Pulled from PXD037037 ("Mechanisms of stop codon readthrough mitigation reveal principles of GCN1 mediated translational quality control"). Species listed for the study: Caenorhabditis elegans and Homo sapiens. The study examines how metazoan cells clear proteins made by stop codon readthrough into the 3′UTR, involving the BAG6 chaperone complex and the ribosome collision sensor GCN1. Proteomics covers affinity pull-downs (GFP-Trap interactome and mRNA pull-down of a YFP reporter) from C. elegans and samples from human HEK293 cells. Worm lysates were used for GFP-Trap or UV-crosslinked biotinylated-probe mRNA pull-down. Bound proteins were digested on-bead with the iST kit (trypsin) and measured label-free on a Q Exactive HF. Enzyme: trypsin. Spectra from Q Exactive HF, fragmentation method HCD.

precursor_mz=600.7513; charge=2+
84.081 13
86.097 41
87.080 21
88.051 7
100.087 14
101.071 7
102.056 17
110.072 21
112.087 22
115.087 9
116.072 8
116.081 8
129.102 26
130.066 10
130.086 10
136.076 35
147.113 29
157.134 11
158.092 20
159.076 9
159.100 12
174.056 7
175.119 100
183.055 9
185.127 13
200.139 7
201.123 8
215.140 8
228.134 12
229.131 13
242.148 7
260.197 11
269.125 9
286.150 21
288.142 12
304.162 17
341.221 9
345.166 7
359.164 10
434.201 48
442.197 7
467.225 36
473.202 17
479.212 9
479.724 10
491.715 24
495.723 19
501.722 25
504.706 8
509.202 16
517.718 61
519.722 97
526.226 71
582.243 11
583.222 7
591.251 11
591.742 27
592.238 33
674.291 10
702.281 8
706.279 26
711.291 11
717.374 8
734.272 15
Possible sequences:
#1 W(diox)DREDYER [fairly confident, 90%]
Formula: C50H69N15O20; Calculated mass: 1199.4843 Da; Mass error: +3.1 ppm; Share of listed intensity explained: 36%; Protein match: Large ribosomal subunit protein uL16 (rpl-10L, Q09533); Position in protein: 176-183; Neutral mass: 1199.488 Da
Peak identities: 102.056 [immonium E], 112.087 [immonium R-NH3], 136.076 [immonium Y], 158.092 [y(1)-NH3], 175.119 [y(1)], 286.150 [y(2)-H2O], 304.162 [y(2)], 434.201 [y(6)++], 467.225 [y(3)], 491.715 [y(7)++], 591.742 [prec-H2O++], 592.238 [prec-NH3++], 706.279 [a(5)], 711.291 [y(5)], 734.272 [b(5)]